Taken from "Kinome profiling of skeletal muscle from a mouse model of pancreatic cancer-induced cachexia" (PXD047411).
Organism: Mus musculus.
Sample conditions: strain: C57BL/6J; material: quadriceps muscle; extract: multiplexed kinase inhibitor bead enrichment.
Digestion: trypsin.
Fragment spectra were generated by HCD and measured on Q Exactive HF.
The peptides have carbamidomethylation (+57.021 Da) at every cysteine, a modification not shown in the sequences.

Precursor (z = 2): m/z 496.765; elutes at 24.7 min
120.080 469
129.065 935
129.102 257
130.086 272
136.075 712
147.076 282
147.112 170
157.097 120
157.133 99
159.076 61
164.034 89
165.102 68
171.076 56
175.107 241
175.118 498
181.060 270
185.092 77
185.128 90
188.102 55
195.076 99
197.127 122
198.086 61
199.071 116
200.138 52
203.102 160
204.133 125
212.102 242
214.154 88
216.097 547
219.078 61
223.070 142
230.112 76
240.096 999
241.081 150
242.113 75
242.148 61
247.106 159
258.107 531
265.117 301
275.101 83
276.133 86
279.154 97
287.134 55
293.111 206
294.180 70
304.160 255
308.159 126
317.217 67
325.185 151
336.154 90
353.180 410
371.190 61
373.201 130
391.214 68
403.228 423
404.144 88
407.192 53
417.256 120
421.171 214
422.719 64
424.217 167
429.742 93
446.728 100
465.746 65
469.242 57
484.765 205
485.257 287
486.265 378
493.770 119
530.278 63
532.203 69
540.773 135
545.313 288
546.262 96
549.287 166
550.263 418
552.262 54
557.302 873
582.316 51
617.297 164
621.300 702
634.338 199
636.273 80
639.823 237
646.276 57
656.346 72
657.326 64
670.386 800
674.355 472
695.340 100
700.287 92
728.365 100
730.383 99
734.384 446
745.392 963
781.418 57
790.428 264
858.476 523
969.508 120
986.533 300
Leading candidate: TTGVSTEIGK
Confidence in the match: moderate, 80%
Neutral mass: 991.515 Da
Peaks accounted for: 130.09 = y1-NH3; 790.43 = y8; 129.10 = y1-H2O; 175.11 = a2; 634.34 = y6; 147.11 = y1; 203.10 = b2; 204.13 = y2; 185.09 = b2-H2O; 242.11 = b3-H2O; 317.22 = y3; 530.28 = y5-NH3